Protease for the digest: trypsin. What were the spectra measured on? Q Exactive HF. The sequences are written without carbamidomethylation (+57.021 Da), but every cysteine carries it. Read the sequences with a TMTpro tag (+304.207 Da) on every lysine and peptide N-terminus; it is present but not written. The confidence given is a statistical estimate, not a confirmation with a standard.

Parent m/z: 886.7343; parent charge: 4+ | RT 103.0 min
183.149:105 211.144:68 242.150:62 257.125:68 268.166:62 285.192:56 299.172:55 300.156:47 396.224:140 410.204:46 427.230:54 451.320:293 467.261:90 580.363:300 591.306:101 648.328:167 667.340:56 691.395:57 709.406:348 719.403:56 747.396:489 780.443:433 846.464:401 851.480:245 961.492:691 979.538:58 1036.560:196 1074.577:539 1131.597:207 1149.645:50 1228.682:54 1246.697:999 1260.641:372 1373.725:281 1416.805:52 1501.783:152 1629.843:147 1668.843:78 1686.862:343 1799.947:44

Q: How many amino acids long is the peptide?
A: The peptide is 29 residues long.

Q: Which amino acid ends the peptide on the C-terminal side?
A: K (lysine).

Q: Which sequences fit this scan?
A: NGDGVVDIGELQQGLQSLGIPLGQAAEEK
Confidence: very high

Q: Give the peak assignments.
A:
183.149	internal IP-CO
211.144	internal IP
242.150	internal LQ
257.125	internal QQ
268.166	internal GIP
299.172	internal QGL
300.156	internal IGE
396.224	internal PLGQ
427.230	internal LQQG
451.320	y1
467.261	internal PLGQA
580.363	y2
591.306	b3
648.328	b4
691.395	y3-H2O
709.406	y3
719.403	a5
747.396	b5
780.443	y4
846.464	b6
851.480	y5
961.492	b7
979.538	y6
1036.560	y7
1074.577	b8
1131.597	b9
1149.645	y8
1228.682	y9-H2O
1246.697	y9
1260.641	b10
1373.725	b11
1416.805	y11
1501.783	b12
1629.843	b13
1668.843	b14-H2O
1686.862	b14
1799.947	b15

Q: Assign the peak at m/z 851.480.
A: Assignment for m/z 851.480: y5, i.e. the last 5 residues (AAEEK), charge 1+.

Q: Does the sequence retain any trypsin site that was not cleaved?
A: There are none.